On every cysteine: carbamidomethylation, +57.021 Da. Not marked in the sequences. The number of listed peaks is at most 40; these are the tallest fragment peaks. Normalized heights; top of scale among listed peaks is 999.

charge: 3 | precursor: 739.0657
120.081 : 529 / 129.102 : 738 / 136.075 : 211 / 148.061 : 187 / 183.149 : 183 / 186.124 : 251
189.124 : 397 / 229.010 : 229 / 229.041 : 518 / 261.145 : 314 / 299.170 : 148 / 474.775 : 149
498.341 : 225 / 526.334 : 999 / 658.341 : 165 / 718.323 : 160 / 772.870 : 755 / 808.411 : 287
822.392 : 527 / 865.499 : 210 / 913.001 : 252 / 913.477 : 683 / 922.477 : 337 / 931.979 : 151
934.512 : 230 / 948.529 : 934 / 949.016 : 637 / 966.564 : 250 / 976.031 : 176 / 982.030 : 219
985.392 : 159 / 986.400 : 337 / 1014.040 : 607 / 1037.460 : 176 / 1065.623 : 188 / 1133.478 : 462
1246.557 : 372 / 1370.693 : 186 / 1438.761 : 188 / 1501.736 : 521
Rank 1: KGQLVPLETVLDM(+15.99)LRDAMVA [90%]
PTMs: oxidation on M13; Formula: C96H167N25O30S2; Intensity explained: 32%; Source protein: Adenylate kinase isoenzyme 1 (AK1, P00568); Organism: Homo sapiens; Precursor neutral mass: 2214.175 Da; Residues the ladder does not order: K1-G2, Q3-V5, P6-T9, D12-D16, V19-A20
Fragment assignments:
ion	m/z
b2	186.124
y2	189.124
internal GQL	299.170
b9-H2O++	474.775
a5	498.341
b5	526.334
b16++	913.001
b17++	948.529
b9	966.564
b18++	1014.040
y9	1037.460
b10	1065.623

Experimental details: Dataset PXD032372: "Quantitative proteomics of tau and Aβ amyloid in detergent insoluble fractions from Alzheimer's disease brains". The sample was prepared from Homo sapiens. Sample details: material: frontal cortex; clinical group: Alzheimer's disease. Proteolytic enzyme: Lys-N. The peptide ions were fragmented by HCD; the mass spectrometer was Orbitrap Eclipse.